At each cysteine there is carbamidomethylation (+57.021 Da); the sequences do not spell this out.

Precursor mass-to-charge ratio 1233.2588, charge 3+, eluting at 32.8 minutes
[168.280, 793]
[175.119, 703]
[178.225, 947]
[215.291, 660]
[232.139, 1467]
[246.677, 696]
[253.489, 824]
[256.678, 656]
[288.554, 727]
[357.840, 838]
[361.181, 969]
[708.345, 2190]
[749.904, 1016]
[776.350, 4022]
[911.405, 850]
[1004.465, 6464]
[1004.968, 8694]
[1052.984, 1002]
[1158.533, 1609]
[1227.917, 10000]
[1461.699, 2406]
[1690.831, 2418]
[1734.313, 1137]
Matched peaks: y1 = 175.119, y2 = 232.139, y3 = 361.181, y13++ = 708.345, y7 = 776.350, y19++ = 1004.465, y19++ M+1 = 1004.968, y20-H2O++ = 1052.984, y11 = 1158.533, b27++ = 1461.699, b15 = 1690.831
Assignment: QVLTQQYGVESSRVDSVGYGETRPVADNATEEGR (prob. 60%)
Observed mass: 3696.755 Da

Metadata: Digestion enzyme: trypsin. Spectra were acquired by HCD fragmentation; the instrument was Orbitrap Fusion Lumos.